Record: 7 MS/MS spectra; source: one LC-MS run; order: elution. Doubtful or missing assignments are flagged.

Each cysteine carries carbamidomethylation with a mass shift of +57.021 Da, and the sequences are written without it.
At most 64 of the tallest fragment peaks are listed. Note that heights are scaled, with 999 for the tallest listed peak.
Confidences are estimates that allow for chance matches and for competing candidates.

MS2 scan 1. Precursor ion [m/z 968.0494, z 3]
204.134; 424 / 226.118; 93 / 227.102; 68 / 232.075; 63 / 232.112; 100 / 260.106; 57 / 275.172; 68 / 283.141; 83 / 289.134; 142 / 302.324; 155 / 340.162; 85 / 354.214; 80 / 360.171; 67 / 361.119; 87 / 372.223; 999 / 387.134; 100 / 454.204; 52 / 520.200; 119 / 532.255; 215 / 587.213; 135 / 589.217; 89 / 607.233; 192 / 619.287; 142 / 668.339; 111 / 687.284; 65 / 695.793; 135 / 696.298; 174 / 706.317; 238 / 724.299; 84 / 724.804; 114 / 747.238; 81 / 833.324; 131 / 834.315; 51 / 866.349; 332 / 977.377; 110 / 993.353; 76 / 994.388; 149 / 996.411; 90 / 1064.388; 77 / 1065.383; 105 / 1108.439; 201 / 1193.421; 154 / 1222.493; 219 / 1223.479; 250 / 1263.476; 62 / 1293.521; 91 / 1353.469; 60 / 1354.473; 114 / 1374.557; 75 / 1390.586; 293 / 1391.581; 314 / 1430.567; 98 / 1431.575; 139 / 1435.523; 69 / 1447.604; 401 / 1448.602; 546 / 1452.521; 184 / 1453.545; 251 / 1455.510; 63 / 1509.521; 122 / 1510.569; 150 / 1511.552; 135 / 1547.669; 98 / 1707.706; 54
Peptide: no confident match

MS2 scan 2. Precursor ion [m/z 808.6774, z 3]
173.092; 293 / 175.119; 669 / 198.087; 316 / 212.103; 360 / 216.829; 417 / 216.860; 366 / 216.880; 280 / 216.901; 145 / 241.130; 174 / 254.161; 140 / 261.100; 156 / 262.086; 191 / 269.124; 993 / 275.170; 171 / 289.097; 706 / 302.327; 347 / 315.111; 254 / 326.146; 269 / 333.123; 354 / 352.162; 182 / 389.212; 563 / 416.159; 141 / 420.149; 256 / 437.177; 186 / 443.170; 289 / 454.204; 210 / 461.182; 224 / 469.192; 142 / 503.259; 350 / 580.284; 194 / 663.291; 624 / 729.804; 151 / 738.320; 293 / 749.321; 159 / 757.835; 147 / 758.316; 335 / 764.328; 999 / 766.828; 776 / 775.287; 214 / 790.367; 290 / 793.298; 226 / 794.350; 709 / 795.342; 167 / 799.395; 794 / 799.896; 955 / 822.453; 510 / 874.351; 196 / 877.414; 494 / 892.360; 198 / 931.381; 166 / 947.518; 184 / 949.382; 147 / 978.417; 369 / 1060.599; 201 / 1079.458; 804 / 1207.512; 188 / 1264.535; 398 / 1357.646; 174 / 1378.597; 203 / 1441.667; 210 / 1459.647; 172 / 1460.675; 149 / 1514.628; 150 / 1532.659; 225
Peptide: none found

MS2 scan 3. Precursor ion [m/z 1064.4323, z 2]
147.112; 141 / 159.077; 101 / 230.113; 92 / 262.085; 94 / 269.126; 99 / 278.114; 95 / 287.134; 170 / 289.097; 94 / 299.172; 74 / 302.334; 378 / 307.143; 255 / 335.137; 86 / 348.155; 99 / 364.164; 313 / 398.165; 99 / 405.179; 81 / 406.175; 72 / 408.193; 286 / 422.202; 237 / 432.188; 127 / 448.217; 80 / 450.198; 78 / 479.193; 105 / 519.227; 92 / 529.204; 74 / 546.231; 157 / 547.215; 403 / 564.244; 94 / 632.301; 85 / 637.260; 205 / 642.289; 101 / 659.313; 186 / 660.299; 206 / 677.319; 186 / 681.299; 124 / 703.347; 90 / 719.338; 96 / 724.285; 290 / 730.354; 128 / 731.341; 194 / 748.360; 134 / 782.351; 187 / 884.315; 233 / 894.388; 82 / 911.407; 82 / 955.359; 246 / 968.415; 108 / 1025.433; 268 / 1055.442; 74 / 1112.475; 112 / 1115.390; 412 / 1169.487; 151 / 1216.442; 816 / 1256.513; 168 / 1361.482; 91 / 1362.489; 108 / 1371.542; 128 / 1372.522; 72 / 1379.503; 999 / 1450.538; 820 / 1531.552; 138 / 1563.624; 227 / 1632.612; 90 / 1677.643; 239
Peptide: unassigned

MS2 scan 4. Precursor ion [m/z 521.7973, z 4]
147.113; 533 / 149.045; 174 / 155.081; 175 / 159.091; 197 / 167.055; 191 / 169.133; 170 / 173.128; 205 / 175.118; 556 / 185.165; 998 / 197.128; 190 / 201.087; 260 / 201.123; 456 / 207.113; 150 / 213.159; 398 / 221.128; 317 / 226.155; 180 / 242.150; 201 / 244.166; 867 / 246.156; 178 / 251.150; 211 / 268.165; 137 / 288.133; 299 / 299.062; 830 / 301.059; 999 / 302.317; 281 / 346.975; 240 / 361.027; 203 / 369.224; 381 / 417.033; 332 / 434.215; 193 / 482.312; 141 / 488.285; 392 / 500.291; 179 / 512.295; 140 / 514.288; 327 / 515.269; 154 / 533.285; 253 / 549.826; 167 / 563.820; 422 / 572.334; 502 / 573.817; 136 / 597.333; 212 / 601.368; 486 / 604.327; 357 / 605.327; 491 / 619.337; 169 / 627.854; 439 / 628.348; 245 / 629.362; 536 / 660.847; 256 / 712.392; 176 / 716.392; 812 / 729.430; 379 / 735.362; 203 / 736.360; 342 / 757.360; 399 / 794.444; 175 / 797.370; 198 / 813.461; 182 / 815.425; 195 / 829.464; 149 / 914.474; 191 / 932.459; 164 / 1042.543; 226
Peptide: VINKDGRPFVQLSGTNLPK as its M+1 isotope, fairly confident
Peaks accounted for: {"a2": 185.165, "y2": 244.166, "y7": 716.392, "y6": 629.362, "y1": 147.113, "y5": 572.334, "b11²⁺": 627.854, "b10²⁺": 563.820, "b2": 213.159, "int. FVQL": 488.285, "b9²⁺": 514.288, "y2-H2O": 226.155, "b11-NH3²⁺": 619.337}

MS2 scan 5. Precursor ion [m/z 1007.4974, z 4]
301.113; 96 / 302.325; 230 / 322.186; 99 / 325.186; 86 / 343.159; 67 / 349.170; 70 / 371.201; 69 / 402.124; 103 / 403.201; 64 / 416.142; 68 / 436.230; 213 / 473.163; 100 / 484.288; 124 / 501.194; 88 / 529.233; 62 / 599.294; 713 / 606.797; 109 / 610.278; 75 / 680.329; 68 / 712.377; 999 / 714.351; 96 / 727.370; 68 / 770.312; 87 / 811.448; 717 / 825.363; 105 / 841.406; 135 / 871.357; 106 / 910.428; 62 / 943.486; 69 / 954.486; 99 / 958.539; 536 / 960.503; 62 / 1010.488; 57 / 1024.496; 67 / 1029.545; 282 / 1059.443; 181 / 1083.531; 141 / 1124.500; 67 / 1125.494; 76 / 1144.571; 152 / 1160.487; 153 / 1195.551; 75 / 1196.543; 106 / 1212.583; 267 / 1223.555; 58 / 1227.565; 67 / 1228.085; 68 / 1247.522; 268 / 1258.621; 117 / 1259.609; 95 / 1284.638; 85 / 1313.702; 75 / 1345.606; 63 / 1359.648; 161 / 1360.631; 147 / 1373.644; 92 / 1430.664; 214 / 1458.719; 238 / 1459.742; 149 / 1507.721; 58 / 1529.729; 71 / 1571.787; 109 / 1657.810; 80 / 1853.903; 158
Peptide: not identified

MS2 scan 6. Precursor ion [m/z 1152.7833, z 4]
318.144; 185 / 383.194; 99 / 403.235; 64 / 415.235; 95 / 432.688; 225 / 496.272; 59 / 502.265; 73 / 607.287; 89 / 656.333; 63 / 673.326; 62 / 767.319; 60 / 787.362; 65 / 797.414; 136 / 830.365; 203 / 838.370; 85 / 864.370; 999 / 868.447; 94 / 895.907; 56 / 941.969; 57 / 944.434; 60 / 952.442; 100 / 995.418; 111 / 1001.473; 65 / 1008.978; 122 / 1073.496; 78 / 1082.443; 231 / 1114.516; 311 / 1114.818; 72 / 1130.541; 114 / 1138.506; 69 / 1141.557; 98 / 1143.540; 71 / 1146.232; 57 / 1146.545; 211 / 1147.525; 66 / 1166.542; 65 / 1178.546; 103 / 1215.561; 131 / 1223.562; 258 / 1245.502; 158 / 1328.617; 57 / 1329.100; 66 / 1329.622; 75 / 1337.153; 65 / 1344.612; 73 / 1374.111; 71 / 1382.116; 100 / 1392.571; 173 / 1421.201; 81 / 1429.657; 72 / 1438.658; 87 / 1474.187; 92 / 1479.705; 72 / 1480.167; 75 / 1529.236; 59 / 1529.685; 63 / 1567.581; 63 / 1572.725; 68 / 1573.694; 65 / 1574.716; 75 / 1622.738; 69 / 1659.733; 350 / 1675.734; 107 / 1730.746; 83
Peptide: unknown

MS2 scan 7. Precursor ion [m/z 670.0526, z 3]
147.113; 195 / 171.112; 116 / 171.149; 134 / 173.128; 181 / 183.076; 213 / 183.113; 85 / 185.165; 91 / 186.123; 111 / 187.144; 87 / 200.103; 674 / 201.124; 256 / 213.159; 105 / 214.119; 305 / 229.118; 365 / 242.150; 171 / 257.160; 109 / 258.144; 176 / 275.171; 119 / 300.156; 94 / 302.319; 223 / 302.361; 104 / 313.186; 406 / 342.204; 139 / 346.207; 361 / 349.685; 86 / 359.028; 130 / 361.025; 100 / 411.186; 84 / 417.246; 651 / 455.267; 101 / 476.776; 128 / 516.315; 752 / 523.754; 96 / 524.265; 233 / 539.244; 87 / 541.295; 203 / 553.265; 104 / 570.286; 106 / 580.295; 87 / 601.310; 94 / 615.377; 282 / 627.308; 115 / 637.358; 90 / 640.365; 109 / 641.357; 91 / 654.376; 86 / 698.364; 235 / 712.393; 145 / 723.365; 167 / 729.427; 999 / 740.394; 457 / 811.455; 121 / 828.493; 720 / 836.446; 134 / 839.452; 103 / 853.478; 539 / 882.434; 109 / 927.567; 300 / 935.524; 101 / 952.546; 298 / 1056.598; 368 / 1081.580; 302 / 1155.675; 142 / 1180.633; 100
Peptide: AQLQEGLLVEVVNVVAAQK, confident
Peaks accounted for: {"y7": 729.427, "y5": 516.315, "y8": 828.493, "b2": 200.103, "y4": 417.246, "b8": 853.478, "b7": 740.394, "b3": 313.186, "y10": 1056.598, "int. VE": 229.118, "y3": 346.207, "int. VN": 214.119, "b10": 1081.580, "y9": 927.567, "b9": 952.546, "y6": 615.377, "int. VE-CO": 201.124, "b2-NH3": 183.076, "y1": 147.113, "y2-NH3": 258.144, "int. QL": 242.150, "b7-NH3": 723.365, "y7-NH3": 712.393, "y11": 1155.675, "int. LVE": 342.204, "b8-NH3": 836.446, "y2": 275.171, "int. GL": 171.112, "b6": 627.308, "int. VN-CO": 186.123, "y2-H2O": 257.160, "b5": 570.286, "int. LV": 213.159, "b5-NH3": 553.265, "b9-NH3": 935.524, "int. EGL": 300.156, "int. LV-CO": 185.165}

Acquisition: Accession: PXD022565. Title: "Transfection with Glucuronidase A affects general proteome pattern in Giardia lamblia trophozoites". Species: Giardia duodenalis assemblage B. Trophozoite pellets lysed in 8 M urea, reduced, alkylated, acetone precipitated, trypsin digested; 500 ng injected in triplicate on EASY-nLC 1000 C18 60 min gradient, Q Exactive HF, top-15 data-dependent acquisition. Sample details: strain: WBC6; material: trophozoites; genotype: wild type (untransfected); medium: modified TYI-S-33. Protease: trypsin. Recorded with HCD fragmentation (instrument: Q Exactive HF).